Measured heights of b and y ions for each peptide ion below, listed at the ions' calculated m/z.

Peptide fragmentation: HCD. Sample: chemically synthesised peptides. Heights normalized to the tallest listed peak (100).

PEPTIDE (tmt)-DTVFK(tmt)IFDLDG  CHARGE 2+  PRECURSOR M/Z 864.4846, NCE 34
<peaks>
- 345.197=12 (b1)
- 446.245=6 (b2)
- 525.323=22 (b5 2+)
- 545.313=9 (b3)
- 581.865=19 (b6 2+)
- 655.400=13 (b7 2+)
- 692.382=5 (b4)
- 712.913=100 (b8 2+)
- 769.455=11 (b9 2+)
- 826.969=50 (b10 2+)
- 1036.588=3 (y7)
- 1049.640=2 (b5)
- 1183.656=5 (y8)
- 1282.724=2 (y9)
- 1383.772=4 (y10)
</peaks>

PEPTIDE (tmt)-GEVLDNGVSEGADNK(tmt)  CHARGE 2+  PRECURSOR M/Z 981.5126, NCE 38
<peaks>
- 287.192=17 (b1)
- 376.276=30 (y1)
- 416.234=100 (b2)
- 490.319=94 (y2)
- 515.303=66 (b3)
- 605.346=20 (y3)
- 628.387=32 (b4)
- 676.383=7 (y4)
- 733.404=33 (y5)
- 743.414=90 (b5)
- 857.457=27 (b6)
- 862.447=6 (y6)
- 914.478=27 (b7)
- 949.479=33 (y7)
- 1013.547=17 (b8)
- 1100.578=8 (b9)
- 1105.569=11 (y9)
- 1219.612=22 (y10)
- 1229.621=7 (b10)
- 1334.639=13 (y11)
- 1472.707=10 (b13)
</peaks>

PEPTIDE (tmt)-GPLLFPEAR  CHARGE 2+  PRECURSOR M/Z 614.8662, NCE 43
<peaks>
- 175.119=56 (y1)
- 246.156=100 (y2)
- 287.192=29 (b1)
- 375.199=1 (y3)
- 384.244=5 (b2)
- 472.251=14 (y4)
- 497.328=39 (b3)
- 610.413=41 (b4)
- 619.320=6 (y5)
- 732.404=4 (y6)
- 757.481=16 (b5)
- 845.488=2 (y7)
- 942.541=5 (y8)
- 983.576=3 (b7)
</peaks>

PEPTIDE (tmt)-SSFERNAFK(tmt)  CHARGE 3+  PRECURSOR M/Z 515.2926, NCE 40
<peaks>
- 317.202=15 (b1)
- 376.276=100 (y1)
- 404.234=28 (b2)
- 418.727=22 (b5 2+)
- 432.766=23 (y5 2+)
- 475.748=12 (b6 2+)
- 511.267=4 (b7 2+)
- 523.344=54 (y2)
- 551.303=41 (b3)
- 570.822=11 (y7 2+)
- 584.801=7 (b8 2+)
- 594.381=25 (y3)
- 614.338=11 (y8 2+)
- 680.345=41 (b4)
- 708.424=36 (y4)
- 1227.668=3 (y8)
</peaks>

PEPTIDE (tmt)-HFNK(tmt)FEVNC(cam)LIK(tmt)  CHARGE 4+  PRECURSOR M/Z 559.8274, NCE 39
<peaks>
- 245.184=1 (y2 2+)
- 257.652=1 (b2 2+)
- 314.674=10 (b3 2+)
- 329.204=22 (b4 3+)
- 367.229=14 (b1)
- 376.276=88 (y1)
- 378.227=13 (b5 3+)
- 421.241=47 (b6 3+)
- 454.264=11 (b7 3+)
- 489.360=100 (y2)
- 492.278=10 (b8 3+)
- 493.303=24 (b4 2+)
- 514.298=3 (b2)
- 545.622=6 (b9 3+)
- 566.837=17 (b5 2+)
- 602.444=17 (y3)
- 628.340=1 (b3)
- 631.358=63 (b6 2+)
- 680.893=22 (b7 2+)
- 737.914=34 (b8 2+)
- 762.474=7 (y4)
- 817.929=7 (b9 2+)
- 874.471=1 (b10 2+)
- 876.517=2 (y5)
</peaks>

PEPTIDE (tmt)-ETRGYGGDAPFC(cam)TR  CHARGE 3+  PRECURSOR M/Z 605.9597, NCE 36
<peaks>
- 175.119=25 (y1)
- 276.167=5 (y2)
- 308.684=8 (b3 2+)
- 337.195=2 (b4 2+)
- 340.663=10 (y5 2+)
- 359.213=9 (b1)
- 376.181=2 (y6 2+)
- 436.197=5 (y3)
- 447.238=1 (b6 2+)
- 460.260=2 (b2)
- 475.748=1 (b7 2+)
- 533.262=100 (b8 2+)
- 568.780=35 (b9 2+)
- 583.266=10 (y4)
- 617.307=14 (b10 2+)
- 680.318=35 (y5)
- 690.841=20 (b11 2+)
- 729.333=18 (y13 2+)
- 751.356=58 (y6)
- 770.856=6 (b12 2+)
- 821.380=5 (b13 2+)
- 866.383=3 (y7)
- 923.404=5 (y8)
- 980.425=12 (y9)
- 1065.516=6 (b8)
- 1136.553=3 (b9)
- 1143.489=3 (y10)
- 1200.510=7 (y11)
</peaks>

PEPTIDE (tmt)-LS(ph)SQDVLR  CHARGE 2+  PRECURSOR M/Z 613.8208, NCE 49
<peaks>
- 175.119=100 (y1)
- 288.203=13 (y2)
- 343.254=23 (b1)
- 387.271=57 (y3)
- 502.298=5 (y4)
- 630.357=3 (y5)
- 717.389=4 (y6)
- 840.370=3 (b5)
</peaks>

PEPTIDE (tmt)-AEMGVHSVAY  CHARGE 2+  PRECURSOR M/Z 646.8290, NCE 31
<peaks>
- 182.081=3 (y1)
- 253.118=5 (y2)
- 301.207=1 (b1)
- 427.723=69 (b6 2+)
- 430.250=3 (b2)
- 471.239=100 (b7 2+)
- 520.773=16 (b8 2+)
- 556.292=25 (b9 2+)
- 561.290=3 (b3)
- 576.278=4 (y5)
- 618.312=26 (b4)
- 717.380=91 (b5)
- 854.439=8 (b6)
- 941.471=2 (b7)
</peaks>

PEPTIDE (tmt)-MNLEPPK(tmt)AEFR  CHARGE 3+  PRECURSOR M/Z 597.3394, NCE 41
<peaks>
- 175.119=53 (y1)
- 322.187=85 (y2)
- 361.211=34 (b1)
- 451.230=3 (y3)
- 475.254=100 (b2)
- 488.793=8 (y6 2+)
- 522.267=8 (y4)
- 537.319=62 (y7 2+)
- 588.338=49 (b3)
- 601.840=3 (y8 2+)
- 634.875=6 (b7 2+)
- 658.382=2 (y9 2+)
- 670.394=6 (b8 2+)
- 715.404=5 (y10 2+)
- 717.380=69 (b4)
- 734.915=8 (b9 2+)
- 808.450=5 (b10 2+)
- 814.433=2 (b5)
- 879.525=3 (y5)
- 976.578=13 (y6)
- 1073.630=44 (y7)
- 1202.673=5 (y8)
</peaks>

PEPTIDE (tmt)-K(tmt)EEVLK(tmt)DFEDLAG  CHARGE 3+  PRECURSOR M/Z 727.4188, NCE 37
<peaks>
- 147.076=33 (y2)
- 294.218=13 (b1 2+)
- 358.739=47 (b2 2+)
- 423.260=100 (b3 2+)
- 472.794=40 (b4 2+)
- 529.337=27 (b5 2+)
- 587.428=13 (b1)
- 707.965=13 (b6 2+)
- 716.471=7 (b2)
- 765.479=40 (b7 2+)
- 845.513=13 (b3)
- 903.534=13 (b9 2+)
- 944.582=13 (b4)
- 961.048=67 (b10 2+)
- 1057.666=7 (b5)
</peaks>